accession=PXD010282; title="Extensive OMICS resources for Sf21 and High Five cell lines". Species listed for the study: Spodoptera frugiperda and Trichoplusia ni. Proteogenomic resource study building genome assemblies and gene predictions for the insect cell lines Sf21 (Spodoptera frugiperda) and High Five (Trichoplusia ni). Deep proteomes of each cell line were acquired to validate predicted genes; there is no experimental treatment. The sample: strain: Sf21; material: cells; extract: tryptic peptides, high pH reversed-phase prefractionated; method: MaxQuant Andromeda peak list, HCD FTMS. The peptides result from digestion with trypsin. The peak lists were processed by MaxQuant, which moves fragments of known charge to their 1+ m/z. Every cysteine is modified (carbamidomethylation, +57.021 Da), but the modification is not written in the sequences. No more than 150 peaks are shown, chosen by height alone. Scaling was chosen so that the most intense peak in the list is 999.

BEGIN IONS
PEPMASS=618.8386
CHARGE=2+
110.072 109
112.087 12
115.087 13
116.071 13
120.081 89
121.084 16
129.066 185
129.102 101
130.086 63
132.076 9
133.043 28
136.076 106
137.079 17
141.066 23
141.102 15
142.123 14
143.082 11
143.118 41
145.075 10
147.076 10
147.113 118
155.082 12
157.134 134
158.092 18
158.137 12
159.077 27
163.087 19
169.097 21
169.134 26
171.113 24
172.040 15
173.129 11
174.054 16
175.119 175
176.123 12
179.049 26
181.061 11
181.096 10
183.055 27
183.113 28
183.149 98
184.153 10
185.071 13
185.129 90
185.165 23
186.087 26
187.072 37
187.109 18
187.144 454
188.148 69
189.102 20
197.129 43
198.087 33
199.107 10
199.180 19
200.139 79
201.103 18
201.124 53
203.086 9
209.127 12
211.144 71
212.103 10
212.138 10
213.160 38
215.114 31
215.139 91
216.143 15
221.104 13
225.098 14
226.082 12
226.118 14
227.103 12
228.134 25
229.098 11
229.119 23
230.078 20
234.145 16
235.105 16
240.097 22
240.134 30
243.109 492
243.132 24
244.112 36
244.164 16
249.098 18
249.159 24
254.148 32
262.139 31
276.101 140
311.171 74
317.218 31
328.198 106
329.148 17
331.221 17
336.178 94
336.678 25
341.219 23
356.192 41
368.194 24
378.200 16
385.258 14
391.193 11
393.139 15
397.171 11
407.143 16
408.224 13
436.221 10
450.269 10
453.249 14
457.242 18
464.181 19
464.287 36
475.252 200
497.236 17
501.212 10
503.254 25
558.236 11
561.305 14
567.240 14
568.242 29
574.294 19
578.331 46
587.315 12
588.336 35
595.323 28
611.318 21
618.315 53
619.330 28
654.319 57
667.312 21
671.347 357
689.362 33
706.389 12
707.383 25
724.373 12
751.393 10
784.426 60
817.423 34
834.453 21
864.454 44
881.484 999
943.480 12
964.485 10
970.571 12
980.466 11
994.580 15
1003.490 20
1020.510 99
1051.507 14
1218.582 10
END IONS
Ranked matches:
1. GANLPLPAAQER [very strong, 99%]
Modified residues: none | Chemical formula: C53H89N17O17 | Theoretical neutral mass: 1235.6622 Da | Precursor error: +0.3 ppm | Matched intensity: 47% | Cleavages seen: 8 of 11 | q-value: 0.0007 | Precursor neutral mass: 1235.663 Da | Order not fixed by the main ion series: G1-A2, A9-E11
Interpreted peaks:
112.087 Imm-R-NH3
115.087 internal AA-CO
129.066 b2+
141.102 internal PA-CO
143.082 internal AA
158.092 y1-NH3+
169.097 internal PA
175.119 y1+
176.123 y1+ isotope
183.149 internal LP-CO
184.153 internal LP-CO isotope
186.087 internal AN
200.139 internal NL-CO
211.144 internal LP
215.114 a3+
225.098 b3-H2O+
226.082 b3-NH3+
228.134 internal NL
240.134 internal PAA
243.109 b3+
244.112 b3+ isotope
328.198 a4+
329.148 internal AQE
336.178 y6++
336.678 y6++ isotope
356.192 b4+
368.194 internal PAAQ
436.221 b5-NH3+
450.269 internal PLPAA
453.249 b5+
497.236 internal PAAQE
503.254 y4+
574.294 y5+
578.331 internal PLPAAQ
654.319 y6-NH3+
671.347 y6+
784.426 y7+
864.454 y8-NH3+
881.484 y8+